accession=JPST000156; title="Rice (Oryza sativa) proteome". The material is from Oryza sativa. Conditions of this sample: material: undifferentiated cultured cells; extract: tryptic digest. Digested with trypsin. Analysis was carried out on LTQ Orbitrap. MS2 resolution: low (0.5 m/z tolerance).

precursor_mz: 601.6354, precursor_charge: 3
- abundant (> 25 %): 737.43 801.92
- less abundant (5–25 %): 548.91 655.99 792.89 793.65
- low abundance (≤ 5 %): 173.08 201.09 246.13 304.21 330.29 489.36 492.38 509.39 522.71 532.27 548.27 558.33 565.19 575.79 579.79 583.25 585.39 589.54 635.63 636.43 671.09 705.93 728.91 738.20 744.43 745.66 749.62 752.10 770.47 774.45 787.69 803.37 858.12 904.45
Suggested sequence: SLEYTILDHELNEAR
Reliability: very high
Mods: none
Monoisotopic mass: 1801.8846 Da
Precursor mass error: -0.2 ppm
Matched intensity: 75%
Bond coverage: 7 of 14
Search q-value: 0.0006
Stretches of unproven order: S1-L2, T5-I6, D8-L11, N12-E13, A14-R15
Annotation: 801.92 (y13++); 737.43 (y12++); 655.99 (y11++); 792.89 (y13-H2O++); 548.91 (y9++); 201.09 (b2); 489.36 (y4); 330.29 (b3); 246.13 (y2); 492.38 (y8++)